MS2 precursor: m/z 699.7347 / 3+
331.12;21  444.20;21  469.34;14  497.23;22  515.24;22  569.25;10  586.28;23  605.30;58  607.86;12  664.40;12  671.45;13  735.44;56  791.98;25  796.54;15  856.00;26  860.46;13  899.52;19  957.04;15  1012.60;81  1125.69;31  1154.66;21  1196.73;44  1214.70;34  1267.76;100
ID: ALDSQIAALSEDIVKKVLPS
ID confidence: 90%
Chemical formula: C93H161N23O31
Calculated monoisotopic mass: 2096.1729 Da
Cleavages seen: 8 of 19
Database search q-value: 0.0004
Observed mass: 2096.182 Da
Order taken from the database: A1-L2, S10-V14, K15-S20
Interpreted peaks: 735.44 (y14²⁺), 1214.70 (y11), 856.00 (y16²⁺), 791.98 (y15²⁺), 515.24 (b5), 497.23 (b5-H2O), 899.52 (y17²⁺), 957.04 (y18²⁺), 671.45 (y6), 664.40 (y12²⁺), 607.86 (y11²⁺)

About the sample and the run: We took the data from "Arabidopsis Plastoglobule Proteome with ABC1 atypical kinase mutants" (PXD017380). The material is from Arabidopsis thaliana. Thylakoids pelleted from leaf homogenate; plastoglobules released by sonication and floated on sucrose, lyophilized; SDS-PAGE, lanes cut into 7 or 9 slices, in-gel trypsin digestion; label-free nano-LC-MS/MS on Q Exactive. Experimental condition: strain: Col-0; time: 2.5 weeks growth; medium: soil, 16 hour photoperiod. The peptides come from proteins digested with trypsin. MS instrument: Q Exactive.